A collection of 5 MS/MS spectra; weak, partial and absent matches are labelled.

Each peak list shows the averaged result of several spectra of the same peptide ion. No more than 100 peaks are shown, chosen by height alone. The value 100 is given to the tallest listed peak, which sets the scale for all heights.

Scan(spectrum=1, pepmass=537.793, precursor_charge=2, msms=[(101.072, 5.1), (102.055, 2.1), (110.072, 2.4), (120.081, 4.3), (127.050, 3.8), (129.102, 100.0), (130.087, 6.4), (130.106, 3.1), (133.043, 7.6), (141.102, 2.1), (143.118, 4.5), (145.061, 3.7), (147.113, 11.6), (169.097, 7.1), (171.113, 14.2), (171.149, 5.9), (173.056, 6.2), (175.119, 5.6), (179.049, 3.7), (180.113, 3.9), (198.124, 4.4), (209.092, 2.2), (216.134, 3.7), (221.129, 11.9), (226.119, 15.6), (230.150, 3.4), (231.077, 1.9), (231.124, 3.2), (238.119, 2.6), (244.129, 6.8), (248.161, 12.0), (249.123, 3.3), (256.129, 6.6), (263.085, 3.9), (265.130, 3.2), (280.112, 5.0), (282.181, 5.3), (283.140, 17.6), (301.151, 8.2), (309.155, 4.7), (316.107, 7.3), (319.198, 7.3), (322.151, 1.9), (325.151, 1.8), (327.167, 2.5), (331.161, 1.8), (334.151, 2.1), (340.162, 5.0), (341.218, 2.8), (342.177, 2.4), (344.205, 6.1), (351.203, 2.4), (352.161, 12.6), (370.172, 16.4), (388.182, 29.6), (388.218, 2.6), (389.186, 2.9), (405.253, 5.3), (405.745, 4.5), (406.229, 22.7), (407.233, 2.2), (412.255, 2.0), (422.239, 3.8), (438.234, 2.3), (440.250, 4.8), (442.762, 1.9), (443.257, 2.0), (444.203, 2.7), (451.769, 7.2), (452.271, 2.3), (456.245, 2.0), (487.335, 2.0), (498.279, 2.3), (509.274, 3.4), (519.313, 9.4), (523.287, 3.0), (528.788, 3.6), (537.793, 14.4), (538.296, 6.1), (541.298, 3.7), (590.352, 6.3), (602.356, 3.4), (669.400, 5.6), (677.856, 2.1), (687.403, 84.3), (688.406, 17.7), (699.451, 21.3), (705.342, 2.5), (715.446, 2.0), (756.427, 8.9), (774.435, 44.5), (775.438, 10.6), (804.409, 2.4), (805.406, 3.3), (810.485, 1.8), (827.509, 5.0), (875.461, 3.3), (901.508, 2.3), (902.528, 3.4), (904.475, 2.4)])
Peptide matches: {"GDKSPAISATK": "99%"}
Calculated monoisotopic mass: 1073.5717 Da
Matched intensity: 68%
Taxon: Escherichia coli
Peak identities: 129.102 = y1-H2O; 687.403 = y7; 774.435 = y8; 388.182 = b4; 406.229 = y4; 688.406 = y7 iso1; 283.140 = b3-H2O; 370.172 = b4-H2O; 537.793 = prec(2+); 248.161 = y2; 147.113 = y1; 775.438 = y8 iso1; 519.313 = y5; 756.427 = y8-H2O; 301.151 = b3; 319.198 = y3; 451.769 = y9(2+); 169.097 = int(PA); 244.129 = int(DK); 256.129 = int(SPA); 130.087 = y1-NH3; 590.352 = y6; 173.056 = b2; 344.205 = y7(2+); 538.296 = prec(2+) iso1; 282.181 = int(PAI); 440.250 = int(PAISA); 198.124 = int(KS-H2O); 145.061 = a2; 216.134 = int(KS); 541.298 = int(PAISAT); 528.788 = prec-H2O(2+); 230.150 = y2-H2O; 902.528 = y9; 130.106 = y1-H2O iso1; 389.186 = b4 iso1; 388.218 = y4-H2O; 238.119 = int(SPA-H2O); 452.271 = y9(2+) iso1; 407.233 = y4 iso1; 141.102 = int(PA-CO); 443.257 = y9-NH3(2+); 442.762 = y9-H2O(2+); 331.161 = int(DKS)

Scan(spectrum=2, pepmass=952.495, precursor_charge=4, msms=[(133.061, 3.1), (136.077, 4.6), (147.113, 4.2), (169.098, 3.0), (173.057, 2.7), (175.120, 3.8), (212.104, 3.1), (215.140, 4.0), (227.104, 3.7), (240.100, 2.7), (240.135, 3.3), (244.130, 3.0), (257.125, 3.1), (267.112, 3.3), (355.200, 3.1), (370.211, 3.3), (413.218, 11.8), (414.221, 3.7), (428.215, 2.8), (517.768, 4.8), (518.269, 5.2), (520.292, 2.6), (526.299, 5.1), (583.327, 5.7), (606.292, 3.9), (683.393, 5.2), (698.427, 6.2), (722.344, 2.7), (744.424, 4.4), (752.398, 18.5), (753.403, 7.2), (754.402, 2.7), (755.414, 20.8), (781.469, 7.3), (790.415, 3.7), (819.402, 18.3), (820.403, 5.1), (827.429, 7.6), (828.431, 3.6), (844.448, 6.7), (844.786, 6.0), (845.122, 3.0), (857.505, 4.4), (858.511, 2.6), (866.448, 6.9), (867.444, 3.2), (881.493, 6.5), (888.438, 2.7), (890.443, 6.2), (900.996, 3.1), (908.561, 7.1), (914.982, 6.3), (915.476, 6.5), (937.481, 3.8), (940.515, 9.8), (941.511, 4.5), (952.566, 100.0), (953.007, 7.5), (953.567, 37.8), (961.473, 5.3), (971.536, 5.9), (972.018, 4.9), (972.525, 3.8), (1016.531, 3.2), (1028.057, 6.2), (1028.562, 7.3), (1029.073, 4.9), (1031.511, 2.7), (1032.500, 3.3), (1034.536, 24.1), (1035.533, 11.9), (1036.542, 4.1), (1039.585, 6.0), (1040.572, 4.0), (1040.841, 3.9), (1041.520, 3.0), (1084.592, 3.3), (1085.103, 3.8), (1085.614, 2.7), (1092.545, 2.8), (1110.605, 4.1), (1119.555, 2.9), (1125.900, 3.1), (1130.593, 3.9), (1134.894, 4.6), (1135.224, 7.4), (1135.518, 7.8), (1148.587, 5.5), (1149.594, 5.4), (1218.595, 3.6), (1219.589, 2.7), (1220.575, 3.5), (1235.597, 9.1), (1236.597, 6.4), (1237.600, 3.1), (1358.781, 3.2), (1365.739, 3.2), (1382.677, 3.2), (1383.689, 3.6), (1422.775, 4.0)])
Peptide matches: {"GAIQKAEEIVASNPEKYLLLQQFSN[Deamidated]PANPEIHEK": "45%", "GAIQKAEEIVASN[Deamidated]PEKYLLLQQFSNPANPEIHEK": "35%", "GAIQKAEEIVASNPEKYLLLQ[Deamidated]QFSNPANPEIHEK": "10%", "GAIQKAEEIVASNPEKYLLLQQ[Deamidated]FSNPANPEIHEK": "5%"}
Too few site-determining ions to place the modification firmly.
Taxon: Escherichia coli
Peak identities for the leading candidate: 1034.536 = y9; 752.398 = y6; 1035.533 = y9 iso1; 413.218 = y3; 940.515 = b9; 827.429 = b8; 1028.562 = b19(2+) iso1; 753.403 = y6 iso1; 866.448 = y7; 915.476 = b17(2+) iso1; 914.982 = b17(2+); 1028.057 = b19(2+); 1039.585 = b10; 971.536 = b18(2+); 518.269 = int(PEKY); 526.299 = y4; 1029.073 = b19(2+) iso2; 517.768 = y9(2+); 136.077 = imm Y; 941.511 = b9 iso1; 744.424 = int(PEKYLL); 147.113 = y1; 1110.605 = b11; 1036.542 = y9 iso2; 1040.572 = b10 iso1; 606.292 = int(PEIHE); 937.481 = y8; 1085.103 = b20(2+) iso1; 414.221 = y3 iso1; 1218.595 = y11-H2O; 828.431 = b8 iso1; 1383.689 = y12; 1220.575 = y11-H2O iso2; 370.211 = b4; 1084.592 = b20(2+); 867.444 = y7 iso1; 1016.531 = y9-H2O; 355.200 = int(PEK); 1219.589 = y11-H2O iso1; 1085.614 = b20(2+) iso2; 754.402 = y6 iso2; 520.292 = b10(2+)

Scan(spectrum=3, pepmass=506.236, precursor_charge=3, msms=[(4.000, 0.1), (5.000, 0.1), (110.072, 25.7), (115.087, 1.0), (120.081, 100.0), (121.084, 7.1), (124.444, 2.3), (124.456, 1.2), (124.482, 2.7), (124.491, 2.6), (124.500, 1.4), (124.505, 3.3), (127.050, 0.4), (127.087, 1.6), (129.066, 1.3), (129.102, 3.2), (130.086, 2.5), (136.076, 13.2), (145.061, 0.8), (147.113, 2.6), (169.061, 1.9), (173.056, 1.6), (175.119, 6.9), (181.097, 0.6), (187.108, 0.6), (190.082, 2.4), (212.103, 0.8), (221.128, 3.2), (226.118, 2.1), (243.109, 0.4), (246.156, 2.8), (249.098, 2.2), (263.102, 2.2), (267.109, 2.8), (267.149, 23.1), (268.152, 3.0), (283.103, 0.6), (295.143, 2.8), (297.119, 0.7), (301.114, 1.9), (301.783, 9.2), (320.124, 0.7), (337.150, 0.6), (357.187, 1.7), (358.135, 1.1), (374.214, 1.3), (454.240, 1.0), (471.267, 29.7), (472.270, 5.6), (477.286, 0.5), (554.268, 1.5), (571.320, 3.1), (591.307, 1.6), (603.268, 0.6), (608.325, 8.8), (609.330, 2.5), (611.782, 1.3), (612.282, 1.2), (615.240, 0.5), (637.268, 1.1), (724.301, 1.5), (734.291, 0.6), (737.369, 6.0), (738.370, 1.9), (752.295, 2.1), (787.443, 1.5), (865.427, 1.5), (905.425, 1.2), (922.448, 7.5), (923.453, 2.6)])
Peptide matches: {"FFDGQGQEHPQAR": "99%"}
Calculated monoisotopic mass: 1515.6855 Da
Matched intensity: 78%
Taxon: Escherichia coli
Peak identities: 120.081 = imm F; 471.267 = y4; 110.072 = imm H; 267.149 = a2; 608.325 = y5; 922.448 = y8; 121.084 = imm F iso1; 175.119 = y1; 737.369 = y6; 472.270 = y4 iso1; 268.152 = a2 iso1; 267.109 = int(EH); 246.156 = y2; 295.143 = b2; 923.453 = y8 iso1; 609.330 = y5 iso1; 263.102 = int(FD); 249.098 = int(EH-H2O); 226.118 = int(PQ); 301.114 = int(DGQ); 738.370 = y6 iso1; 357.187 = y3-NH3; 173.056 = int(DG); 554.268 = y10(2+); 865.427 = y7; 611.782 = y11(2+); 374.214 = y3; 905.425 = y8-NH3; 612.282 = y11(2+) iso1; 358.135 = int(DGQG); 454.240 = y4-NH3; 145.061 = int(DG-CO); 320.124 = int(FDG); 603.268 = y11-NH3(2+); 243.109 = int(GQG)

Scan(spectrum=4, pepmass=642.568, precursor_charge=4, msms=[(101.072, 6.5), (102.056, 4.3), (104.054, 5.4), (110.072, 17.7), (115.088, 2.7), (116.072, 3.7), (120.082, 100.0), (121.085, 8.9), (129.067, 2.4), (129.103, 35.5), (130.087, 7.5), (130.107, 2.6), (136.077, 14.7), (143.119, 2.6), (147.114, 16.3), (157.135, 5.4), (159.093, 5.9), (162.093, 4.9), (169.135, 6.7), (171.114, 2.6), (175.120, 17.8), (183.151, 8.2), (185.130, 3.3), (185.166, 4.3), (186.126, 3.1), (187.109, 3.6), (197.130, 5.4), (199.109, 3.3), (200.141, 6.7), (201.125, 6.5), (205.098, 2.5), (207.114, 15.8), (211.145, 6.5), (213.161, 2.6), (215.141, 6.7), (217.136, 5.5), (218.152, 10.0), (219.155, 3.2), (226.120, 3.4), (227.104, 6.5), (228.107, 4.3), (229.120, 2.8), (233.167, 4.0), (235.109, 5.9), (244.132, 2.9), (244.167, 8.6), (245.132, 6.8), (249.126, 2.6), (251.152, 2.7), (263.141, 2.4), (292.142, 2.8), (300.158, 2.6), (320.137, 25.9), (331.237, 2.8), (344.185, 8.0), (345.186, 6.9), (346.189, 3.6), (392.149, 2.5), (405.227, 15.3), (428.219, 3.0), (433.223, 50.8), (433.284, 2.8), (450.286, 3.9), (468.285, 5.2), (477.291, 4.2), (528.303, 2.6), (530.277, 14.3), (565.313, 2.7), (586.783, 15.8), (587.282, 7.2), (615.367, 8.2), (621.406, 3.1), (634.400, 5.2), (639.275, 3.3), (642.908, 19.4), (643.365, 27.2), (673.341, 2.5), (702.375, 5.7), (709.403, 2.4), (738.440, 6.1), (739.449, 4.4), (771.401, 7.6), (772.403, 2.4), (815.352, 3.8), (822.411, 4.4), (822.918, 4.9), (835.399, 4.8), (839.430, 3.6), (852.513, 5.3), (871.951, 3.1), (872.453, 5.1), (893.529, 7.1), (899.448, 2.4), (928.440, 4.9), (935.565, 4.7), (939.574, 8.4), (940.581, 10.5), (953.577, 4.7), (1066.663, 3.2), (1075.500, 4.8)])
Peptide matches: {"FSFEDAKVGELLFNMHHDFKR": "90%"}
Calculated monoisotopic mass: 2566.2427 Da
Matched intensity: 28%
Taxon: Escherichia coli
Peak identities: 120.082 = imm F; 175.120 = y1; 110.072 = imm H; 207.114 = a2; 121.085 = imm F iso1; 235.109 = b2; 702.375 = y5; 217.136 = y3-NH3(2+); 104.054 = imm M; 872.453 = y14(2+) iso1; 822.918 = y13(2+) iso1; 822.411 = y13(2+); 102.056 = imm E; 450.286 = y3; 839.430 = y6; 871.951 = y14(2+); 565.313 = y4; 300.158 = int(GEL); 392.149 = int(FED)

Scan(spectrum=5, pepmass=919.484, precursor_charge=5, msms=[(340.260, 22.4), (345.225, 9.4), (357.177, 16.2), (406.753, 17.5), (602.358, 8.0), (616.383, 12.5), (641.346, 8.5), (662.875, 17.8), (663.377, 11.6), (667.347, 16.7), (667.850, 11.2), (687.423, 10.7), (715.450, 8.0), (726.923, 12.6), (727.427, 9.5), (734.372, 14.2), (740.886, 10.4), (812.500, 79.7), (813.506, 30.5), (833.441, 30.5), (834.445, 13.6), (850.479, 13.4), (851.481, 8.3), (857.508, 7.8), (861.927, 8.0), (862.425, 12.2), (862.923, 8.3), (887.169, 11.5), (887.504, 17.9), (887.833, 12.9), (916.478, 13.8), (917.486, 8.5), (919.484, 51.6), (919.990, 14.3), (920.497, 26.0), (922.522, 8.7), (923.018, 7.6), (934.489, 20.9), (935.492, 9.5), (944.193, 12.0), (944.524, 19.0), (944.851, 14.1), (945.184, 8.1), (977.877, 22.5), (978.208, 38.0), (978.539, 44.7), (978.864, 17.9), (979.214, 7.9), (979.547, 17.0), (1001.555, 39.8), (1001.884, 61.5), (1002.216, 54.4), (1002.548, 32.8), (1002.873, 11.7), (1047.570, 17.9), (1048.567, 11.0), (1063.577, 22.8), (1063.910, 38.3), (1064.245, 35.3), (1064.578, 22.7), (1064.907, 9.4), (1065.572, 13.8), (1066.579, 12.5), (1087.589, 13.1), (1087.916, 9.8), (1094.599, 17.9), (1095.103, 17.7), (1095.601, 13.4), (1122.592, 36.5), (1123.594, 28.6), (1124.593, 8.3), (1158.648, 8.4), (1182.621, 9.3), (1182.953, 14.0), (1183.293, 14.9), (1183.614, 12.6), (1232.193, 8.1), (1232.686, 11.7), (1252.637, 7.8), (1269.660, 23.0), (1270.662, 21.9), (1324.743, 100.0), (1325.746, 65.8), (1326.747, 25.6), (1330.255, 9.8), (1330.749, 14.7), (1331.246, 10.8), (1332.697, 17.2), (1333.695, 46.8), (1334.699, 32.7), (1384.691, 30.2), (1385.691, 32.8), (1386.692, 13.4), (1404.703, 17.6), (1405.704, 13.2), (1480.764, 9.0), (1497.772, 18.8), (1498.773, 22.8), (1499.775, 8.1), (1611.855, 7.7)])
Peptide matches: {"FKETDLVTIGNDAWATGN[Deamidated]PVFKGSSLMFLKPGMQVPVSQLIR": "99%"}
Calculated monoisotopic mass: 4592.3811 Da
Matched intensity: 41%
Taxon: Escherichia coli
Peak identities: 1324.743 = y12; 812.500 = y7; 1325.746 = y12 iso1; 919.484 = prec(5+); 813.506 = y7 iso1; 833.441 = b7; 1326.747 = y12 iso2; 934.489 = b8; 887.504 = y24(3+) iso1; 1047.570 = b9; 1094.599 = y20(2+); 662.875 = y12(2+); 1095.103 = y20(2+) iso1; 1404.703 = b13; 406.753 = y7(2+); 667.347 = b12(2+); 1330.749 = y24(2+) iso1; 734.372 = b6; 916.478 = b8-H2O; 834.445 = b7 iso1; 1095.601 = y20(2+) iso2; 1405.704 = b13 iso1; 887.833 = y24(3+) iso2; 726.923 = y13(2+); 616.383 = y5; 1232.686 = y22(2+) iso1; 663.377 = y12(2+) iso1; 887.169 = y24(3+); 667.850 = b12(2+) iso1; 1048.567 = b9 iso1; 1331.246 = y24(2+) iso2; 1330.255 = y24(2+); 727.427 = y13(2+) iso1; 935.492 = b8 iso1; 922.522 = y16(2+); 917.486 = b8-H2O iso1; 1158.648 = y21(2+); 1232.193 = y22(2+); 715.450 = y6; 923.018 = y16(2+) iso1

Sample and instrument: The origin of the sample is Escherichia coli. Peptide fragmentation: HCD.